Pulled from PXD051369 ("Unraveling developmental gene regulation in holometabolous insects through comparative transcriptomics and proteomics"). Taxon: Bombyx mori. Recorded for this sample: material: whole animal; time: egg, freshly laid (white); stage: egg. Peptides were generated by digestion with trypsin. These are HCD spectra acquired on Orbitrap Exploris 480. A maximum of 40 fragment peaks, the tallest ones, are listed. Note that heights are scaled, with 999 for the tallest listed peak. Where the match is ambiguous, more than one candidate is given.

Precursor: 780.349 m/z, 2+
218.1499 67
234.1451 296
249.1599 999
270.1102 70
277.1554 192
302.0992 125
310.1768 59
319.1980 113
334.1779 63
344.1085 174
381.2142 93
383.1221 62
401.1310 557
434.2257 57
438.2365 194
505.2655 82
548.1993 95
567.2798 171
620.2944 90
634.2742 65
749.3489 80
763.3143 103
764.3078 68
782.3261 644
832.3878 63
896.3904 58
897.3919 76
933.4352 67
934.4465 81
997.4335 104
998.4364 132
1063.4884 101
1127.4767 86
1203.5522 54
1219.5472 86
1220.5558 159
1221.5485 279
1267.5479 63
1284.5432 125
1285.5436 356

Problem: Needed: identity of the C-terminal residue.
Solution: Lysine, K.

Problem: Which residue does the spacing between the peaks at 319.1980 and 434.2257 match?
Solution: Spacing 115.0277 -> aspartate (D), residue mass 115.0269.

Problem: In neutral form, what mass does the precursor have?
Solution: It comes to 1558.683 Da, via (m/z − 1.00728) × 2.

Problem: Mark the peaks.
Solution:
218.1499 → y2
249.1599 → a2
277.1554 → b2
302.0992 → internal-DAD
319.1980 → y3
334.1779 → b3
434.2257 → y4
505.2655 → y5
620.2944 → y6
1219.5472 → y12-CH4SO

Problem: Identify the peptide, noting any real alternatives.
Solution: YIGTETM(ox)QDADTAK
Estimated confidence: 99%

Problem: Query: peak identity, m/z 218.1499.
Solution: m/z 218.1499 is identified as y2, representing the last 2 residues (AK), charge 1+.

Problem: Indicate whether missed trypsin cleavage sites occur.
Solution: No, none.

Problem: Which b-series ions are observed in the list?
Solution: b2 and b3.

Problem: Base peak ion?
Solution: m/z 249.1599 = a2; the first 2 residues (YI), charge 1+, minus CO.